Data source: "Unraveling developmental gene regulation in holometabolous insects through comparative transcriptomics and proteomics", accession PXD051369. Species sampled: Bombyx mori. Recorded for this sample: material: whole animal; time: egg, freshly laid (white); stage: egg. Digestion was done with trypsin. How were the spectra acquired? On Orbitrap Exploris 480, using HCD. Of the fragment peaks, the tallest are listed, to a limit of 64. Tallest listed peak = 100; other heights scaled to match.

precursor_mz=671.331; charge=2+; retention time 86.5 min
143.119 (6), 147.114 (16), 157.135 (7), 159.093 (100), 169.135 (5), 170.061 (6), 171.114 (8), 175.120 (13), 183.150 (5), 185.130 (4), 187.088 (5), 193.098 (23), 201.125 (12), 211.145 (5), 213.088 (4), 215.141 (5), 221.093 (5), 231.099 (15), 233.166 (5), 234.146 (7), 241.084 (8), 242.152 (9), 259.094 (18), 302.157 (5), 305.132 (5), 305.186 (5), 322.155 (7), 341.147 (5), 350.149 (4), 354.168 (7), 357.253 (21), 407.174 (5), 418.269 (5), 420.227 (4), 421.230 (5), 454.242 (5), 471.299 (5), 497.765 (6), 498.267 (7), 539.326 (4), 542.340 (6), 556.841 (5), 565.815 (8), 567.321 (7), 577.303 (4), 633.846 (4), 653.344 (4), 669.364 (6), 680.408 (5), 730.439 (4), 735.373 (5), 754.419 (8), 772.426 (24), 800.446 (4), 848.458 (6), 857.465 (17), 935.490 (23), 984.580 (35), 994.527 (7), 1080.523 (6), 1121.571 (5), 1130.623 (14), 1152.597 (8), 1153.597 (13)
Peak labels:
147.114	y1 +K
357.253	y3 +PL
471.299	y4 +N
772.426	y7 +TEA
935.490	y8 +Y
1121.571	y9 +W
221.093	b2 +GY
407.174	b3 +W
754.419	y7-H2O
193.098	a2
159.093	imm W
Peptide call: GYWYTEANPLK
Probability: 99%
Elemental formula: C64H88N14O18
Calculated mass: 1340.6401 Da
Matched intensity: 38%
Neutral mass: 1340.647 Da
Stretches of unproven order: G1-Y2, T5-A7, P9-L10